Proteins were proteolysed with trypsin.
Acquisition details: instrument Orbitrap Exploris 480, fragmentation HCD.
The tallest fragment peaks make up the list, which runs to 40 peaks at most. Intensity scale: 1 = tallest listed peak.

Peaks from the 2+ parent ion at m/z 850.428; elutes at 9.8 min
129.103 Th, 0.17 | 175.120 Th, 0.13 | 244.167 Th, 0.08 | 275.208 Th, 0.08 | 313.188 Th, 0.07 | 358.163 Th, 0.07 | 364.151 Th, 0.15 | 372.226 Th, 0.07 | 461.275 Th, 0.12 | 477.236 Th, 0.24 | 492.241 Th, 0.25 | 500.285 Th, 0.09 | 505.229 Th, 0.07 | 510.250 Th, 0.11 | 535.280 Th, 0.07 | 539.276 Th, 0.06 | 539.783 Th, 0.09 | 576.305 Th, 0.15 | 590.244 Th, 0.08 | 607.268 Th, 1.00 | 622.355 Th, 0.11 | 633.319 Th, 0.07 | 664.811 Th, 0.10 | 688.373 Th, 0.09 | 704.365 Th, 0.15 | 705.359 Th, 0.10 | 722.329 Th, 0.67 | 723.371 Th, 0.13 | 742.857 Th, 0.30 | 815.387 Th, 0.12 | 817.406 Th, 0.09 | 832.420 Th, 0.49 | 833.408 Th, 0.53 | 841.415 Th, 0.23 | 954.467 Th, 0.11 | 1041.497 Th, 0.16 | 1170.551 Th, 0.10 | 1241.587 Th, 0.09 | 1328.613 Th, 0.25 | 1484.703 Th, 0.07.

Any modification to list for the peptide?
No, none to report.

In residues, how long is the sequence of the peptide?
Its length is 16 residues.

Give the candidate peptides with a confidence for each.
SKGVSAESHETSPLDR
Probability correct: 0.90
Not ruled out: nothing close

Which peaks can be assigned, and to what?
175.120 [y1]; 372.226 [b4]; 500.285 [y4]; 664.811 [y12^2]; 688.373 [y6]; 742.857 [y14^2]; 817.406 [y7]; 841.415 [precursor-18^2]; 954.467 [y8]; 1041.497 [y9]; 1170.551 [y10]; 1241.587 [y11]; 1328.613 [y12]; 1484.703 [y14]

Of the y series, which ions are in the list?
y1, y4, y6, y7, y8, y9, y10, y11, y12 and y14.

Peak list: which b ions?
b4.

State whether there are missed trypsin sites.
Missed after K2; count 1.